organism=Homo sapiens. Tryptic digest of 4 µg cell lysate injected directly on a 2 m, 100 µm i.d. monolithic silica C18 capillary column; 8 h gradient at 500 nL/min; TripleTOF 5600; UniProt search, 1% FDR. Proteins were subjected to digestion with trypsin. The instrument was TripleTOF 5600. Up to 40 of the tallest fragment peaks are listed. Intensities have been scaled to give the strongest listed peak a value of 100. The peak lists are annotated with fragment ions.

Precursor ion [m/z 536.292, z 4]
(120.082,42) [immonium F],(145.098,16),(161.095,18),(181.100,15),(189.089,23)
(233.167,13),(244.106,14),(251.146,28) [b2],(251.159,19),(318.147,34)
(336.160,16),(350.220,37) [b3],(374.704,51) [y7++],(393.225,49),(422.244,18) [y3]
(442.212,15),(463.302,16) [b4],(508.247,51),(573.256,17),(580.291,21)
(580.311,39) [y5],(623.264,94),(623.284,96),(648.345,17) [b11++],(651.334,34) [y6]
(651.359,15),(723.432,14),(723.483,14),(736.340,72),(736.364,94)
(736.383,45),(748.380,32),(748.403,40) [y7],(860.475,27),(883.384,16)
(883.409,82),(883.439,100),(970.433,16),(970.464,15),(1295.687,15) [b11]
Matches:
  LHVLLFKEEGEVPASAFQK, 90%
Elemental formula: C100H156N24O28
Calculated monoisotopic mass: 2141.1521 Da
From protein: Caveolae-associated protein 3 (CAVIN3, Q969G5)
Organism: Homo sapiens
Order not shown by the fragments: L1-H2, L5-E11, S15-A16, F17-K19